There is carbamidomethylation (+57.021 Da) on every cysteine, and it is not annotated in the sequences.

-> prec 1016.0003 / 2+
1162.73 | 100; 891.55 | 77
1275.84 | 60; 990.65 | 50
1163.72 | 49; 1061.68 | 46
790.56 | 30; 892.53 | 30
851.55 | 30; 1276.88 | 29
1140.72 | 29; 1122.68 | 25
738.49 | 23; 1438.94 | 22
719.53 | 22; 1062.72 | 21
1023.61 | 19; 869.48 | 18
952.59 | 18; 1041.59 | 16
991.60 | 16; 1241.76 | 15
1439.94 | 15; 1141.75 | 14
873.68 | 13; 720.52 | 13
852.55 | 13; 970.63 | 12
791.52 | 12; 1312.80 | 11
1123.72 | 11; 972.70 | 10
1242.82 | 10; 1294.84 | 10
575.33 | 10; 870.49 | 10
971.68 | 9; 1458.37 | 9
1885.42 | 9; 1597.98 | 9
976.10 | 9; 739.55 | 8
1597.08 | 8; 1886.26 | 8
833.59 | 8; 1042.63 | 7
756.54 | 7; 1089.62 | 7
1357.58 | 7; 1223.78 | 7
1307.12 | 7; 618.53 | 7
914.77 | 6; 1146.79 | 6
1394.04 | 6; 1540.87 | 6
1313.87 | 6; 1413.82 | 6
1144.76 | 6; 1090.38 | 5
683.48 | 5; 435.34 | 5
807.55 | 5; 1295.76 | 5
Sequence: GEFTGTYITAVTATS[Formyl]NEIK, likely, 80%
Fragment annotation: 618.53 (y5); 719.53 (y6); 790.56 (y7); 891.55 (y8); 990.65 (y9); 1061.68 (y10); 1162.73 (y11); 1275.84 (y12); 1438.94 (y13); 1597.08 (y15); 435.34 (b4); 756.54 (b7); 869.48 (b8); 970.63 (b9); 1041.59 (b10); 1140.72 (b11); 1241.76 (b12); 1312.80 (b13); 1413.82 (b14); 972.70 (y9-H2O); 1144.76 (y11-H2O); 575.33 (b6-H2O); 738.49 (b7-H2O); 851.55 (b8-H2O); 952.59 (b9-H2O); 1023.61 (b10-H2O); 1122.68 (b11-H2O); 1223.78 (b12-H2O); 1294.84 (b13-H2O); 720.52 (y6 13C); 739.55 (b7-H2O 13C); 791.52 (y7 13C); 852.55 (b8-H2O 13C); 870.49 (b8 13C); 892.53 (y8 13C); 971.68 (b9 13C); 991.60 (y9 13C); 1042.63 (b10 13C); 1062.72 (y10 13C); 1123.72 (b11-H2O 13C); 1141.75 (b11 13C); 1163.72 (y11 13C); 1242.82 (b12 13C); 1276.88 (y12 13C); 1313.87 (b13 13C); 1439.94 (y13 13C); 1597.98 (y15 13C)

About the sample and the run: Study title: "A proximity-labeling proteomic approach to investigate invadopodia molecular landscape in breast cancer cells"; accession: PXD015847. The analysed material came from Homo sapiens. Recorded for this sample: strain: MDA-MB-231; material: cells; extract: avidin pulldown of biotinylated proteins. Proteolysis was carried out with trypsin. Which instrument? LTQ Orbitrap Velos. Fragment masses are of low resolution, good to about 0.5 m/z.